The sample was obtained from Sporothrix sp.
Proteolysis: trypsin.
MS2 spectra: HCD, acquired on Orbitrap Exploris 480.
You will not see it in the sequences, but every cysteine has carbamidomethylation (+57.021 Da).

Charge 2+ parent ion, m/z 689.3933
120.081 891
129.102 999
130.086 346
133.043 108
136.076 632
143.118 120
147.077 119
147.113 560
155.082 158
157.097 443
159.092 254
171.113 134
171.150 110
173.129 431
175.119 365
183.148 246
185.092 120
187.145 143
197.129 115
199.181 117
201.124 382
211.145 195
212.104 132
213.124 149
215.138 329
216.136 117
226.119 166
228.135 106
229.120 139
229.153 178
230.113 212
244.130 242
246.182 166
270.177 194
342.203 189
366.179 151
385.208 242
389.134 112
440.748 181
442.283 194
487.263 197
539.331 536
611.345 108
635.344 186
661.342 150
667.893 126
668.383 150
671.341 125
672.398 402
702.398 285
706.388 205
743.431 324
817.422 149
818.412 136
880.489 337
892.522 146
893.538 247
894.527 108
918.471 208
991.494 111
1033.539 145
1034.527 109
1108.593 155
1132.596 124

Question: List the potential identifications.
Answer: [Carbamyl]-LIDLHAPTEVVK
Reliability: fairly confident

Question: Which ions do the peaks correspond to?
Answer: 147.113 is y1, 246.182 is y2, 672.398 is y6, 743.431 is y7, 880.489 is y8, 440.748 is y8++, 1108.593 is y10, 611.345 is y11++, 157.097 is b1, 270.177 is b2, 385.208 is b3, 635.344 is b5, 706.388 is b6, 1033.539 is b9, 1132.596 is b10, 130.086 is y1-NH3, 229.153 is y2-NH3, 129.102 is a1, 342.203 is internal IDL, 366.179 is internal DLH

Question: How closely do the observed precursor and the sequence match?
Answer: Error in ppm: +4.1 (calculated m/z 689.3905).

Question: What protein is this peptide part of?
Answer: 40S ribosomal protein S20 (RPS20, A0ABP0CL10, Sporothrix eucalyptigena), residues 87 to 98 (shared; other genes: 1).